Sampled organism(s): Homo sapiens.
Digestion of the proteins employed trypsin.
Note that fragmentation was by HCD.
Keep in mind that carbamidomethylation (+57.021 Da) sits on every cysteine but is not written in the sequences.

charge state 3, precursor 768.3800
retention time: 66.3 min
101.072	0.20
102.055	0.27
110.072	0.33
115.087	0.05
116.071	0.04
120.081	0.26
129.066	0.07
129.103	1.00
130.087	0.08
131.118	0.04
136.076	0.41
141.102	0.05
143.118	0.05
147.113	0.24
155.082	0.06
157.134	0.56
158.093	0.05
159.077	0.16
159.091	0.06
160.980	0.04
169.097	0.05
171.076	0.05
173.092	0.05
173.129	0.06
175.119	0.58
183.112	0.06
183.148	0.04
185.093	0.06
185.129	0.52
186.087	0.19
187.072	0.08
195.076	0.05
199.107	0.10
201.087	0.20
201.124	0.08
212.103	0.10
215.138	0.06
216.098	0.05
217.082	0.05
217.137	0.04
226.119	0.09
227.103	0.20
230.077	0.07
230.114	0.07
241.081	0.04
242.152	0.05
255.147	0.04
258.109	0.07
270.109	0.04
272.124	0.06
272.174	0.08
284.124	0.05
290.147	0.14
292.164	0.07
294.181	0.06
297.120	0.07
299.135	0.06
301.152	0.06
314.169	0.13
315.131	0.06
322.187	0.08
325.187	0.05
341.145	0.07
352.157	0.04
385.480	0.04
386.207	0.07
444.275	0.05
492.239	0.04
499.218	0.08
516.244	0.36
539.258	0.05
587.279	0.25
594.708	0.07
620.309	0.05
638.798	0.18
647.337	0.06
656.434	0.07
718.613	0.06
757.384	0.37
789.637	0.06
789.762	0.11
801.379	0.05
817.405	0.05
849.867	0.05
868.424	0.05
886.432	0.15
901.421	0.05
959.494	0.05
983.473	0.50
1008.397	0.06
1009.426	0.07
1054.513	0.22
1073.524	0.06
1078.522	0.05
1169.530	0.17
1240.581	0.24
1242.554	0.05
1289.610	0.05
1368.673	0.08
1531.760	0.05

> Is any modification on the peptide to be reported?
No, nothing to report.

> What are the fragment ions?
  175.119 y1
  290.147 y2
  516.244 y4
  587.279 y5
  757.384 y7
  886.432 y8
  983.473 y9
  492.239 y9(2+)
  1054.513 y10
  1169.530 y11
  1240.581 y12
  1368.673 y13
  1531.760 y14
  185.129 b2
  314.169 b3
  158.093 y1-NH3
  499.218 y4-NH3
  868.424 y8-H2O
  157.134 a2
  141.102 int(AP-CO)
  159.077 int(AS)
  169.097 int(AP)
  173.092 int(AE-CO)
  187.072 int(AD)
  199.107 int(PE-CO)
  201.087 int(AE)
  212.103 int(ASA-H2O)
  227.103 int(PE)
  230.114 int(ASA)
  242.152 int(GLA)
  258.109 int(ADA)
  272.124 int(AEA)
  284.124 int(DAP)
  292.164 int(YK)
  301.152 int(ASAA)
  102.055 imm. E
  136.076 imm. Y

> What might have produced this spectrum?
1. LAEASASAAYKADAPEGLAPEDR (99%)

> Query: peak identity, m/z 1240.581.
The ion observed at m/z 1240.581 is y12. It represents the last 12 residues (ADAPEGLAPEDR), charge 1+.

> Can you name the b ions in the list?
b2 and b3.

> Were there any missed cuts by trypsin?
1 missed, following K11.

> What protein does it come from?
Msx2-interacting protein (SPEN, Q96T58), residues 2181 to 2203.